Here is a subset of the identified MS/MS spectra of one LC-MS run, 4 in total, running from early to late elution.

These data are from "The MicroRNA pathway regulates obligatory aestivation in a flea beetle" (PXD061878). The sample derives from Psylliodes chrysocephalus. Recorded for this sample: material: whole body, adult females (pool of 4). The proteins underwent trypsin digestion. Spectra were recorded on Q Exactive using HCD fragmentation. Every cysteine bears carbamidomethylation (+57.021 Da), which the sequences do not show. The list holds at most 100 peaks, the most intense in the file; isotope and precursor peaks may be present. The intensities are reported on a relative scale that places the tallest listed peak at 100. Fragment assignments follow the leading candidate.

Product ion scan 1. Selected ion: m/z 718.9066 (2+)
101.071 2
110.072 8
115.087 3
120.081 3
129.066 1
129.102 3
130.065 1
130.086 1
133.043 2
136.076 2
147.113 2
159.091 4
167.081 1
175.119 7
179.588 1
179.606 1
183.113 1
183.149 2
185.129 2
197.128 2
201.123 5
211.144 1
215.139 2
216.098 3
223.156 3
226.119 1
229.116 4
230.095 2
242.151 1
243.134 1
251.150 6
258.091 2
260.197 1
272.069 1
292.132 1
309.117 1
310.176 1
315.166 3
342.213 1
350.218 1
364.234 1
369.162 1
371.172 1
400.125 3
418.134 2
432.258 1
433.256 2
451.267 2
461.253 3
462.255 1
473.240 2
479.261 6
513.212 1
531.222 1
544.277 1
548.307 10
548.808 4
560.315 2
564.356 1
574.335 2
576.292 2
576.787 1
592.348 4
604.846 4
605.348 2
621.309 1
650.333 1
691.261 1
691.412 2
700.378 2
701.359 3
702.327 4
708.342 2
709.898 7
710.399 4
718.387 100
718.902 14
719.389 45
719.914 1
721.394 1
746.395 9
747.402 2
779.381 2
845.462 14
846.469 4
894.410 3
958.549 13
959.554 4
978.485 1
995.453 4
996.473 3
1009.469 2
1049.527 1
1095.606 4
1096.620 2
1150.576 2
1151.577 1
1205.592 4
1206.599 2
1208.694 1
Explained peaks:
175.12	y1
432.26	y4
560.32	y5
746.40	y6
845.46	y7
958.55	y8
1095.61	y9
548.31	y9²⁺
1208.69	y10
604.85	y10²⁺
229.12	b2
479.26	b4
592.35	b5
691.41	b6
461.25	b4-H2O
574.34	b5-H2O
201.12	a2
451.27	a4
709.90	precursor-H2O²⁺
718.90	precursor²⁺
216.10	internal QS
223.16	internal LH-CO
251.15	internal LH
350.22	internal VLH
364.23	internal LHL
101.07	Q immonium
110.07	H immonium
159.09	W immonium
462.26	b4-H2O iso1
548.81	y9²⁺ iso1
605.35	y10²⁺ iso1
710.40	precursor-H2O²⁺ iso1
747.40	y6 iso1
846.47	y7 iso1
959.55	y8 iso1
Assignment: EVLHLVWQSGIR (99%)
Explained intensity: 39%

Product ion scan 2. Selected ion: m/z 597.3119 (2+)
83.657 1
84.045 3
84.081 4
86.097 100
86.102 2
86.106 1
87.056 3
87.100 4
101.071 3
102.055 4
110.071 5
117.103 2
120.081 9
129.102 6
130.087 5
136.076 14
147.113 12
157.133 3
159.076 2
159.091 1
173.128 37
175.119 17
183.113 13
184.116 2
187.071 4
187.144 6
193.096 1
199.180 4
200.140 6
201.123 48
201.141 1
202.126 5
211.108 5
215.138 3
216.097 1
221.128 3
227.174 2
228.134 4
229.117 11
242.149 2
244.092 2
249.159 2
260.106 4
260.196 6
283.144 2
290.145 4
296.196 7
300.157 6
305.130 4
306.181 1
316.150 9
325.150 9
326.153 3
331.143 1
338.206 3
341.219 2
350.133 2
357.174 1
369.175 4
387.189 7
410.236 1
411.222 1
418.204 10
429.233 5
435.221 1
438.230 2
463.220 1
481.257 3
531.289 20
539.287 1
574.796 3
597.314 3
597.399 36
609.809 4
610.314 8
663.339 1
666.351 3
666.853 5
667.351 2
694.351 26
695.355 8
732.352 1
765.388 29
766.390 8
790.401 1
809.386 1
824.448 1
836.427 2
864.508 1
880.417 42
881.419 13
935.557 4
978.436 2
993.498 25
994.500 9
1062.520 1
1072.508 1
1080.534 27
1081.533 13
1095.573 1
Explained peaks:
175.12	y1
290.15	y2
418.20	y3
531.29	y4
694.35	y5
765.39	y6
880.42	y7
993.50	y8
1080.53	y9
201.12	b2
429.23	b4
663.34	b6
1062.52	y9-H2O
183.11	b2-H2O
296.20	b3-H2O
411.22	b4-H2O
173.13	a2
597.31	precursor²⁺
159.08	internal DA-CO
187.07	internal DA
216.10	internal QD-CO
229.12	internal LD
242.15	internal LQ
244.09	internal QD
300.16	internal LDA
316.15	internal SLD
350.13	internal DAY
357.17	internal LQD
387.19	internal SLDA
463.22	internal LDAY
84.05	Q-NH3 immonium
86.10	L/I immonium
101.07	Q immonium
136.08	Y immonium
184.12	b2-H2O iso1
202.13	b2 iso1
695.36	y5 iso1
766.39	y6 iso1
881.42	y7 iso1
994.50	y8 iso1
1081.53	y9 iso1
Assignment: ISLDAYLQDR (99%)
Explained intensity: 71%

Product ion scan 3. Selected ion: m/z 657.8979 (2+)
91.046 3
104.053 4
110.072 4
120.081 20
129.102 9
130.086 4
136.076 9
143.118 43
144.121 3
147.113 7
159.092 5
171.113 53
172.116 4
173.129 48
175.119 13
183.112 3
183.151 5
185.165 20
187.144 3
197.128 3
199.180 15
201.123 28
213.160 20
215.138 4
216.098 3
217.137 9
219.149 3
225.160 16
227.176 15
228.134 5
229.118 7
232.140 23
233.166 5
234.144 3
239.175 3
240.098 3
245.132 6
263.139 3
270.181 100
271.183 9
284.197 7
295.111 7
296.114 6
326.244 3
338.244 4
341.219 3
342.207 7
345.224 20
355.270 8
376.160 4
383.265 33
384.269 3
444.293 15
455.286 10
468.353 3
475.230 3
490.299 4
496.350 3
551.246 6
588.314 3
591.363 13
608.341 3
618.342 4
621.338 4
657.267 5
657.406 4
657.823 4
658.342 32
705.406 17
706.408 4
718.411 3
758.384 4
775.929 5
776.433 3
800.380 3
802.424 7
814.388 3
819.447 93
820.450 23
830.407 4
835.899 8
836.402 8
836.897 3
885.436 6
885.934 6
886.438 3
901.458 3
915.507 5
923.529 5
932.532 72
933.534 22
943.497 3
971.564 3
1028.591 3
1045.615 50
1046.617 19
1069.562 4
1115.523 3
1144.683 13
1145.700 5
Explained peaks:
175.12	y1
232.14	y2
345.22	y3
444.29	y4
591.36	y5
705.41	y6
819.45	y7
932.53	y8
1045.62	y9
1144.68	y10
171.11	b2
270.18	b3
383.27	b4
496.35	b5
802.42	y7-NH3
915.51	y8-NH3
1028.59	y9-NH3
143.12	a2
355.27	a4
468.35	a5
185.17	internal IV-CO
199.18	internal LI-CO
213.16	internal IV
227.18	internal LI
228.13	internal IN
326.24	internal IVL
341.22	internal LIN
376.16	internal NNF
475.23	internal NNFV
120.08	F immonium
144.12	a2 iso1
172.12	b2 iso1
271.18	b3 iso1
384.27	b4 iso1
706.41	y6 iso1
820.45	y7 iso1
933.53	y8 iso1
1046.62	y9 iso1
Assignment: GIVLINNFVLGR (98%)
Explained intensity: 66%

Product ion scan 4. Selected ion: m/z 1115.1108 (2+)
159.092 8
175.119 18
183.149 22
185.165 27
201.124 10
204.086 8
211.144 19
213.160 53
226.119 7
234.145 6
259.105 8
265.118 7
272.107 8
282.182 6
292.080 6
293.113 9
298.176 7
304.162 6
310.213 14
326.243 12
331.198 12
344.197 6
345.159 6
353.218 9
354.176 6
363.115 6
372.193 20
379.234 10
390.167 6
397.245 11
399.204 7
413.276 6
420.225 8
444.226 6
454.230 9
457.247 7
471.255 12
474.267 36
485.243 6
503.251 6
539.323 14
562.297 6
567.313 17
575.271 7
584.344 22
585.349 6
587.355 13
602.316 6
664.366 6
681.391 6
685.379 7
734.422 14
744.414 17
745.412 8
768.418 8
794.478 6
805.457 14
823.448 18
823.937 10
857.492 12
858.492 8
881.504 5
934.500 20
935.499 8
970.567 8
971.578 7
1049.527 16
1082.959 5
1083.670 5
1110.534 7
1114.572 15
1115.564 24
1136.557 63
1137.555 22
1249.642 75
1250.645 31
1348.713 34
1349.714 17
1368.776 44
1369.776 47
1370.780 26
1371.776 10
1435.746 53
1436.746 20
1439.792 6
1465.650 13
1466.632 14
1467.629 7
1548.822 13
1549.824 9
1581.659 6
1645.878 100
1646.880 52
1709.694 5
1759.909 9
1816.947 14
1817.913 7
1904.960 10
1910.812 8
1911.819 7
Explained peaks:
175.12	y1
304.16	y2
474.27	y4
587.36	y5
734.42	y6
805.46	y7
934.50	y8
1049.53	y9
1136.56	y10
1249.64	y11
1348.71	y12
1435.75	y13
1548.82	y14
1645.88	y15
823.45	y15²⁺
1759.91	y16
1816.95	y17
213.16	b2
326.24	b3
413.28	b4
584.34	b6
681.39	b7
794.48	b8
881.50	b9
567.31	b6-NH3
664.37	b7-NH3
185.17	a2
183.15	internal PL-CO
201.12	internal LS
211.14	internal PL
259.11	internal SGN
298.18	internal PLS
397.25	internal PLSV
585.35	b6 iso1
935.50	y8 iso1
1137.56	y10 iso1
1250.65	y11 iso1
1349.71	y12 iso1
1436.75	y13 iso1
1549.82	y14 iso1
1646.88	y15 iso1
Assignment: IVLSGNPLSVISDEAFIGLER (99%)
Explained intensity: 60%